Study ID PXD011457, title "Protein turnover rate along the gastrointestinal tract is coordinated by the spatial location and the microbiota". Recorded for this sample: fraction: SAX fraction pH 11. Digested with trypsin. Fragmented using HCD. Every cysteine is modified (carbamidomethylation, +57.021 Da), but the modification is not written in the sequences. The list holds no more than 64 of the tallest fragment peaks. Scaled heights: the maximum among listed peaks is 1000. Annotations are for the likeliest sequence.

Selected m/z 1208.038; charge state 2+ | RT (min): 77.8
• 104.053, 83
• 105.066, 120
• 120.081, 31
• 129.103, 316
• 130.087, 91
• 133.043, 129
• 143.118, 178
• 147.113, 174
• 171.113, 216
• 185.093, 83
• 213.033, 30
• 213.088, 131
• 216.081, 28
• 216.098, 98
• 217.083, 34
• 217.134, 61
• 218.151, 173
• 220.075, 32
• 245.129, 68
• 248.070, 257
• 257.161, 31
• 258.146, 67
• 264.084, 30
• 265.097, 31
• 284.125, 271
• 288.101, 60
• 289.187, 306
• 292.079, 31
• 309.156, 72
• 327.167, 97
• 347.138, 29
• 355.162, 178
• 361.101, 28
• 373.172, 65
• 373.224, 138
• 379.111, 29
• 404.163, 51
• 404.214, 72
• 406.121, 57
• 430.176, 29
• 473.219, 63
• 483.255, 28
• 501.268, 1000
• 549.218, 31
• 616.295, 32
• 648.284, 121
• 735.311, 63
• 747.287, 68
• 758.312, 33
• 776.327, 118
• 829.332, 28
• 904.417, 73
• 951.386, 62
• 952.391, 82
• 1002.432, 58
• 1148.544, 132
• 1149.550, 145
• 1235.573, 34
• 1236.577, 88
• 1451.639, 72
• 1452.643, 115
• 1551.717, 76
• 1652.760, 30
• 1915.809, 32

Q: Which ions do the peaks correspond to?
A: y1+ at 147.113, y2+ at 218.151, y3+ at 289.187, y4+ at 404.214, y5+ at 501.268, y6+ at 616.295, y7+ at 776.327, y8+ at 904.417, y10+ at 1148.544, y11+ at 1235.573, y13+ at 1451.639, b2+ at 171.113, b3+ at 258.146, b5+ at 549.218, y1-H2O+ at 129.103, y1-NH3+ at 130.087, y5-H2O+ at 483.255, y7-H2O+ at 758.312, b7-NH3+ at 747.287, a2+ at 143.118, int(SP) at 185.093, int(DP) at 213.088, int(NT) at 216.098, int(SE) at 217.083, int(PF-CO) at 217.134, int(SC-CO) at 220.075, int(PF) at 245.129, int(SC) at 248.070, int(CM-CO) at 264.084, int(PDA) at 284.125, int(CM) at 292.079, int(MNT) at 347.138, int(PDAA) at 355.162, int(SCM-H2O) at 361.101, int(PFK) at 373.224, int(SCM) at 379.111, int(KCD) at 404.163, int(CMN) at 406.121, int(PFKCD) at 648.284, Imm-M at 104.053, Imm-F at 120.081, Imm-C(cam) at 133.043, y10+ isotope at 1149.550, y13+ isotope at 1452.643

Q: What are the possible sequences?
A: GISCMNTTVSESPFKCDPDAAK
ID confidence: 0.99

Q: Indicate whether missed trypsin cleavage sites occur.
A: Count: 1. Location: after K15.

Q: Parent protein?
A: Inorganic pyrophosphatase (Ppa1, Q9D819), residues 239 to 260.

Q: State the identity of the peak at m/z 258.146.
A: The ion observed at m/z 258.146 is b3+. It represents the first 3 residues (GIS), charge 1+.

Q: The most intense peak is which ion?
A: Identity of m/z 501.268: y5+ - the last 5 residues (PDAAK), charge 1+.